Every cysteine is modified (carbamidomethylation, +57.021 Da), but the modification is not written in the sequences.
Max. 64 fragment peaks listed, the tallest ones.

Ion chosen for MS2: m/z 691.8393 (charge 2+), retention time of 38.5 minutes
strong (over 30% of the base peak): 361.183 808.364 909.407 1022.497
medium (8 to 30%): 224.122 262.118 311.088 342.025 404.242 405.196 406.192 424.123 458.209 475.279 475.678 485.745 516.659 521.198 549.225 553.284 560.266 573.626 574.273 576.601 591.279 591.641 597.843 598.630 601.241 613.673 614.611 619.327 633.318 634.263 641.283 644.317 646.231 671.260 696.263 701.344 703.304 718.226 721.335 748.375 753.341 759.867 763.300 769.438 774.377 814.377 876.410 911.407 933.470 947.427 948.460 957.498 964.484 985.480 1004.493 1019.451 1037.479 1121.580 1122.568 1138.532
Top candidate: NFVITSSDDGTVK
Confidence: 90%
Mods: none
Calculated monoisotopic mass: 1381.6725 Da
Precursor mass error: -6.1 ppm
Explained intensity: 36%
Cleavages seen: 5 of 12
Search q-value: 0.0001
Protein: F-box/WD repeat-containing protein 7 (FBXW7, F1MNN4)
Position in protein: 634-646
Protein's organism: Bos taurus
Measured neutral mass: 1381.664 Da
Peaks accounted for:
| m/z | ion |
|---|---|
| 721.335 | y(7)+ |
| 808.364 | y(8)+ |
| 909.407 | y(9)+ |
| 1022.497 | y(10)+ |
| 1121.580 | y(11)+ |
| 262.118 | b(2)+ |
| 361.183 | b(3)+ |
| 1004.493 | y(10)-H2O+ |

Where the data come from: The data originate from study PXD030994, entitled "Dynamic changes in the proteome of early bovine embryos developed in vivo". organism=Bos taurus. The sample: strain: Holstein (donor dams); material: pooled embryos; setting: developed in vivo; time: 8-12 cell stage. The proteins underwent trypsin digestion. The mass spectrometer was timsTOF Pro.